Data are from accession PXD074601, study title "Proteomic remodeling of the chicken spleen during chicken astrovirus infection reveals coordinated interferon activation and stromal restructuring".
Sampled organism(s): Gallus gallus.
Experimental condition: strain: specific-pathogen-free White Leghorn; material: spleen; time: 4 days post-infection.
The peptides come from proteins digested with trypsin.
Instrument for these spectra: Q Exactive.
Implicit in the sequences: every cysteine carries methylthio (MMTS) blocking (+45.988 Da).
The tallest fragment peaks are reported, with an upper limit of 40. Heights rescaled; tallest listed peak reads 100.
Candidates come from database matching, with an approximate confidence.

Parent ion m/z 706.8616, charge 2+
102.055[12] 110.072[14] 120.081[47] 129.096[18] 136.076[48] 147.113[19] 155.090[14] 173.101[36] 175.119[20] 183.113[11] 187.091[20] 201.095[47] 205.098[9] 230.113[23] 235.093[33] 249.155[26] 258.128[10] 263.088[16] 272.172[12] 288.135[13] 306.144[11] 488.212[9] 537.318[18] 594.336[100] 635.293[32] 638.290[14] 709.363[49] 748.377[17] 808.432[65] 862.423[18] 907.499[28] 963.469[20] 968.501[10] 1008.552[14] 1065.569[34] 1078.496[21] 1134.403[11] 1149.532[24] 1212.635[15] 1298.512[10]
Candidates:
#1 AEFGTVVDGPPAPR (prob. 0.99)
Formula: C63H97N17O20
Calculated monoisotopic mass: 1411.7096 Da
Share of listed intensity explained: 47%
Backbone bonds with an ion: 10 of 13
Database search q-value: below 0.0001
Measured neutral mass: 1411.709 Da
Fragment ions: y1 = 175.119 | y2 = 272.172 | y5 = 537.318 | y6 = 594.336 | y7 = 709.363 | y8 = 808.432 | y9 = 907.499 | y10 = 1008.552 | y11 = 1065.569 | y12 = 1212.635 | b5-H2O = 488.212 | internal-FG = 205.098 | internal-FGT-H2O = 288.135 | internal-FGT = 306.144 | immonium E = 102.055 | immonium F = 120.081
Likely also present: LCADTNLSNMQR (2+), giving b2 = 263.088 | y5 = 635.293 | y6 = 748.377 | y7 = 862.423 | y8 = 963.469 | y9 = 1078.496 | y10 = 1149.532